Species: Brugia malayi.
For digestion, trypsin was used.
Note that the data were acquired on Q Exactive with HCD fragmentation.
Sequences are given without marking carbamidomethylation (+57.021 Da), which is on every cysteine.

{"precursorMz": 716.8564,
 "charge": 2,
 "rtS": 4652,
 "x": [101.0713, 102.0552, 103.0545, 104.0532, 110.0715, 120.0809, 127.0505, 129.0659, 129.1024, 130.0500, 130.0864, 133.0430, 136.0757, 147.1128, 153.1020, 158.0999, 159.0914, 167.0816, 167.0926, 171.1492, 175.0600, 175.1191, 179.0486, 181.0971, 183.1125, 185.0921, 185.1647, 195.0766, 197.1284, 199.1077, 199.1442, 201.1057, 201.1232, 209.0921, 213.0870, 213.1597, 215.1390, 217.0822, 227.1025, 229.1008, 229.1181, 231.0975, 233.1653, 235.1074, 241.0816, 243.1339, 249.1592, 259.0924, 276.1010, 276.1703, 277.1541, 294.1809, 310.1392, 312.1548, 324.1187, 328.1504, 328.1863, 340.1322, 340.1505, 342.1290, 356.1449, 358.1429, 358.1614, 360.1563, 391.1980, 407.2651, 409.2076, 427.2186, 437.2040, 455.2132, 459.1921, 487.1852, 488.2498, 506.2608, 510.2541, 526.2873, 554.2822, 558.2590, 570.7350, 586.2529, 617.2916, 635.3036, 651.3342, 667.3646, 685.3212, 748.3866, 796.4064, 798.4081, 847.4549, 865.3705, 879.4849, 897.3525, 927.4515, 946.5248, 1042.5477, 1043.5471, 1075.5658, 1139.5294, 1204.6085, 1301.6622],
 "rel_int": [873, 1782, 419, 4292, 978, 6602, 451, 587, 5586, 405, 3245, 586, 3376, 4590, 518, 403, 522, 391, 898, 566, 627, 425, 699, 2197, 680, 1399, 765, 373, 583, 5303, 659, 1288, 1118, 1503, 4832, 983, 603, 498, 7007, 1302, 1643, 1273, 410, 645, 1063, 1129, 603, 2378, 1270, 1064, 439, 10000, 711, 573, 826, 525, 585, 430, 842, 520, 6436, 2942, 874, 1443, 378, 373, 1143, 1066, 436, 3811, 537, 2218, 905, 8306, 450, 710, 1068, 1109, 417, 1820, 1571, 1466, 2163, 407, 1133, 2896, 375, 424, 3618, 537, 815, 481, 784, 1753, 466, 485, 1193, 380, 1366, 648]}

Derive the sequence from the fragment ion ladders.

For precursor m/z 716.8564 and charge 2+: neutral mass 1431.698 Da.

We read the y series from the C-terminus, starting from water plus a proton (19.018):
y1 147.1128: +128.0950 = K
y2 294.1809: +147.0681 = F
y3 409.2076: +115.0267 = D
y4 506.2608: +97.0532 = P
y5 635.3036: +129.0428 = E
y6 748.3866: +113.0830 = L/I
y7 847.4549: +99.0683 = V
y8 946.5248: +99.0699 = V
y9 1075.5658: +129.0410 = E
y10 1204.6085: +129.0427 = E
y11 1301.6622: +97.0537 = P
The whole peptide (MH+) lies 131.04 above the last y ion, matching M

Reading the b ions from the N-terminus, with a proton (1.007) as the start:
b2 229.1008: +228.0935 = a gap, perhaps D + L/I, or E + V, or M + P, or N + N
b3 358.1429: +129.0421 = E
b4 487.1852: +129.0423 = E
b5 586.2529: +99.0677 = V
b6 685.3212: +99.0683 = V
b7 798.4081: +113.0869 = L/I
b8 927.4515: +129.0434 = E
b10 1139.5294: +212.0779 = a gap, perhaps D + P
Taking water and the last b ion from MH+ leaves 275.17 = a gap, perhaps F + K

The match is the peptide MPEEVVIEPDFK. Its calculated mass is 1431.696 Da. Note that the steps do not separate L from I.

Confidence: 0.99
Matched peaks:
102.0552,immonium E
104.0532,immonium M
120.0809,immonium F
129.1024,y1-H2O+
130.0864,y1-NH3+
147.1128,y1+
171.1492,int VV-CO
185.0921,int PD-CO
185.1647,int VI-CO
199.1077,int PE-CO
199.1442,int VV
201.1057,a2+
201.1232,int EV-CO
209.0921,int PE-H2O
213.0870,int PD
213.1597,int VI
215.1390,int IE-CO
227.1025,int PE
229.1008,b2+
229.1181,int EV
231.0975,int EE-CO
241.0816,int EE-H2O
243.1339,int IE
259.0924,int EE
276.1703,y2-H2O+
277.1541,y2-NH3+
294.1809,y2+
324.1187,int EPD-H2O
328.1863,int EVV
340.1322,b3-H2O+
340.1505,int EEV-H2O
342.1290,int EPD
356.1449,int PEE
358.1429,b3+
358.1614,int EEV
360.1563,int PDF
391.1980,y3-H2O+
409.2076,y3+
455.2132,int PEEV
459.1921,a4+
487.1852,b4+
488.2498,y4-H2O+
506.2608,y4+
554.2822,int PEEVV
558.2590,a5+
586.2529,b5+
617.2916,y5-H2O+
635.3036,y5+
651.3342,y11++
667.3646,int PEEVVI
685.3212,b6+
748.3866,y6+
798.4081,b7+
847.4549,y7+
927.4515,b8+
946.5248,y8+
1075.5658,y9+
1139.5294,b10+
1204.6085,y10+
1301.6622,y11+